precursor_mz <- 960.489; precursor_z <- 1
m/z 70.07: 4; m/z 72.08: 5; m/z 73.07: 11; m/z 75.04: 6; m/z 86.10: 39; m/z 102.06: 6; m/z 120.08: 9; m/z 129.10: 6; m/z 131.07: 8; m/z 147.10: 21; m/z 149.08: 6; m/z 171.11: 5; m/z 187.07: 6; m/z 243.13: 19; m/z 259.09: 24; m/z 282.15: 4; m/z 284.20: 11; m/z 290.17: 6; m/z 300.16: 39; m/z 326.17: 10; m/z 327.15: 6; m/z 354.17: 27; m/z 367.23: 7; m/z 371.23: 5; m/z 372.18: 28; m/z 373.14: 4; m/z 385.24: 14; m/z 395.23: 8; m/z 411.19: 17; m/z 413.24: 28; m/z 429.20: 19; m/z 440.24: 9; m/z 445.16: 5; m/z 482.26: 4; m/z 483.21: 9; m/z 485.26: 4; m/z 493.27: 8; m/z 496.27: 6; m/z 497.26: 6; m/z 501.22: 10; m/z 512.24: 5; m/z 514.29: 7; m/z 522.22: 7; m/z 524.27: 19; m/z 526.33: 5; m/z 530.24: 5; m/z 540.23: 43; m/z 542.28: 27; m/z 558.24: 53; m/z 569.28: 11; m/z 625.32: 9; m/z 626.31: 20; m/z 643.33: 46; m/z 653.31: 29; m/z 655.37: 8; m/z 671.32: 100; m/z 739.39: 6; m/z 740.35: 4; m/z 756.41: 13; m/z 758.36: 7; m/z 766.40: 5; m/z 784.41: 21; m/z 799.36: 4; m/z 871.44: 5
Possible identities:
  EGLEELLSA | good
Modified residues: none; Formula: C41H69N9O17; Calculated monoisotopic mass: 959.4811 Da; Intensity explained: 63%; Backbone bonds with an ion: 7 of 8
Peak identities: y3 290.17 | b2 187.07 | b3 300.16 | b4 429.20 | b5 558.24 | b6 671.32 | b7 784.41 | b8 871.44 | y4-H2O 385.24 | y5-H2O 514.29 | y6-H2O 643.33 | y7-H2O 756.41 | b4-H2O 411.19 | b5-H2O 540.23 | b6-H2O 653.31 | b7-H2O 766.40 | a1 102.06 | a5 530.24 | internal-GL 171.11 | internal-LE 243.13 | internal-EE 259.09 | internal-LEE-H2O 354.17 | internal-LEE 372.18 | internal-LEEL 485.26 | imm(L/I) 86.10

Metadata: The sample material stems from Homo sapiens. Data were acquired on peptides that had not been treated with a protease. Measured on Q Exactive (HCD).